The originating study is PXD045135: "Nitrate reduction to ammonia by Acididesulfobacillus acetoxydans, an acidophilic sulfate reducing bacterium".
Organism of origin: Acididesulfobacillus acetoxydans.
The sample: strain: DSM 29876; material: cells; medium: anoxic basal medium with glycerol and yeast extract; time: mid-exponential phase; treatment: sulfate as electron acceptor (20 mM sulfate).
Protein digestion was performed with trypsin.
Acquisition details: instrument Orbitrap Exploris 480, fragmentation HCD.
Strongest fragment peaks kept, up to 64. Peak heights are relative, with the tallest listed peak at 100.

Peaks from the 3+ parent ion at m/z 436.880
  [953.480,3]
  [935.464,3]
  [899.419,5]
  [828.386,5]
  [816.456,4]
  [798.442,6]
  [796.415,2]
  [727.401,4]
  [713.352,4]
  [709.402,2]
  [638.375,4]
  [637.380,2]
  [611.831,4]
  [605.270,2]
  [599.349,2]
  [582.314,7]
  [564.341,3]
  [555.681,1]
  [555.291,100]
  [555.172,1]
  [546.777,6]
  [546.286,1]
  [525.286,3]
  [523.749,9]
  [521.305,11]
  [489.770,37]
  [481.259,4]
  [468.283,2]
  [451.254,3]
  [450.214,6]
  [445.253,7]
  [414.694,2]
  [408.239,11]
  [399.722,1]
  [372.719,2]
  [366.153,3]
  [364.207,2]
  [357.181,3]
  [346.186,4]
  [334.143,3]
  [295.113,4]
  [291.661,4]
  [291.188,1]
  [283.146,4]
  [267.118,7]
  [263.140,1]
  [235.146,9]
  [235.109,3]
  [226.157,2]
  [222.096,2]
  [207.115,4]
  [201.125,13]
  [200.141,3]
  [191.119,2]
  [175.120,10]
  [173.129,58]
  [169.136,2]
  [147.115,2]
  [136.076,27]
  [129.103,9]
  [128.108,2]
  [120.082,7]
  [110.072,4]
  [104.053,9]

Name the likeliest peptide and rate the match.
VYFADMHVNGR
Est. probability: 0.99

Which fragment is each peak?
104.053 is immonium M, 110.072 is immonium H, 120.082 is immonium F, 136.076 is immonium Y, 175.120 is y1, 235.146 is a2, 263.140 is b2, 283.146 is y5-NH3^2, 291.661 is y5^2, 334.143 is int(FAD), 346.186 is y3, 357.181 is y6^2, 414.694 is y7^2, 445.253 is y4, 450.214 is y8^2, 523.749 is y9^2, 582.314 is y5, 713.352 is y6, 828.386 is y7, 899.419 is y8

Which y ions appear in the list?
y1, y3, y4, y5, y6, y7, y8 and y9.

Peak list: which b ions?
b2.